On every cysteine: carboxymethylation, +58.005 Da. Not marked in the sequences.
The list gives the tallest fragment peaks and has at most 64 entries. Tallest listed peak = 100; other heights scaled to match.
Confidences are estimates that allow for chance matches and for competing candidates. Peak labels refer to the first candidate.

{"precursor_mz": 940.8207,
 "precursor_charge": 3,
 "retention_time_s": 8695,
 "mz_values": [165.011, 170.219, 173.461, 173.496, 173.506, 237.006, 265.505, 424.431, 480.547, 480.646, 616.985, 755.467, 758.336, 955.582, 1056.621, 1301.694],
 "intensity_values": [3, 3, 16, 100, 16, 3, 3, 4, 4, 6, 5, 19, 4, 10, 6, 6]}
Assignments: y7 at 755.467; y9 at 955.582; y10 at 1056.621; y12 at 1301.694
Best match: AESLTFQTWGADVINMTTVPEVVLAK (prob. 0.60)

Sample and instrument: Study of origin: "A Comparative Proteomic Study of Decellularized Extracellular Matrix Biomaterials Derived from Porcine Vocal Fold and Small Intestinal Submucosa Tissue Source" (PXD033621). Origin (species): Sus scrofa. Sample conditions: material: vocal fold; treatment: native (not decellularized). Digestion of the proteins employed trypsin. Analysis was carried out on Orbitrap Fusion.